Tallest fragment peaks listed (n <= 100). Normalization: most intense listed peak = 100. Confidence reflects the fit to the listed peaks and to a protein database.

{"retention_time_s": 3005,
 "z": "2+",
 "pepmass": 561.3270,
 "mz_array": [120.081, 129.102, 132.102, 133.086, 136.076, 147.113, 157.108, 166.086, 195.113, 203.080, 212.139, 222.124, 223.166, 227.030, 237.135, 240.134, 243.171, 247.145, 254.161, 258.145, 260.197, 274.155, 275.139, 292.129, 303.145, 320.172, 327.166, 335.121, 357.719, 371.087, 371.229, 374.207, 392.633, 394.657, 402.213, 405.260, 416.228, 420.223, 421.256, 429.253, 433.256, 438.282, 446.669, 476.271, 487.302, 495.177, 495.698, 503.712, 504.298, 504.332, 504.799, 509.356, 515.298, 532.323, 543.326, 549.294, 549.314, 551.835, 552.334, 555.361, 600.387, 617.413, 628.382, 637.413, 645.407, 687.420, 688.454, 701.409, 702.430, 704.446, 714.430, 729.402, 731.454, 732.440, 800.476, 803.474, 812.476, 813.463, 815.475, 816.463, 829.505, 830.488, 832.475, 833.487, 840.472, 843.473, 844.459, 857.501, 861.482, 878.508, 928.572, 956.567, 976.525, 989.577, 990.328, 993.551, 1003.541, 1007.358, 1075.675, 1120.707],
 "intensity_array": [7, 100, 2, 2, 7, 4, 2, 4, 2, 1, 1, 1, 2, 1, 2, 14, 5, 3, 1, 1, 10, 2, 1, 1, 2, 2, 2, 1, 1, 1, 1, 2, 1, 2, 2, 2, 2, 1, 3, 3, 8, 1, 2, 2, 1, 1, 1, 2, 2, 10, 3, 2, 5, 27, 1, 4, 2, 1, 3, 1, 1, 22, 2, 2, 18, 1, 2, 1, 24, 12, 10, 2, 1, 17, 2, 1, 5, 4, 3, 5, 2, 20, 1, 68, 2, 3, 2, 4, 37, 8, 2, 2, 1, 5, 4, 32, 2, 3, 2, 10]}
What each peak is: 120.081: imm. F | 136.076: imm. Y | 166.086: y1 | 247.145: y2-H2O | 274.155: b2-H2O | 275.139: b2-NH3 | 402.213: b3-H2O | 420.223: b3 | 429.253: b7²⁺ | 702.430: y6 | 813.463: y7-NH3 | 829.505: a7 | 830.488: y7 | 840.472: b7-NH3 | 857.501: b7 | 928.572: a8 | 956.567: b8 | 976.525: y8-NH3 | 993.551: y8
Peptide call: KYQPRIAVF
Confidence: almost certain
Formula: C54H84N14O12
Calculated monoisotopic mass: 1120.6393 Da
Error: +0.1 ppm
Cleavages seen: 5 of 8
Protein: G/T mismatch-specific thymine DNA glycosylase (TDG, Q13569)
Residues: 221-229
Neutral mass: 1120.639 Da

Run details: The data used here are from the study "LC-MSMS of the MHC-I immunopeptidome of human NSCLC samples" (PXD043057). This sample is of Homo sapiens origin. The spectra come from peptides that were not subjected to protease digestion. The experiment used orbitrap as its mass spectrometer.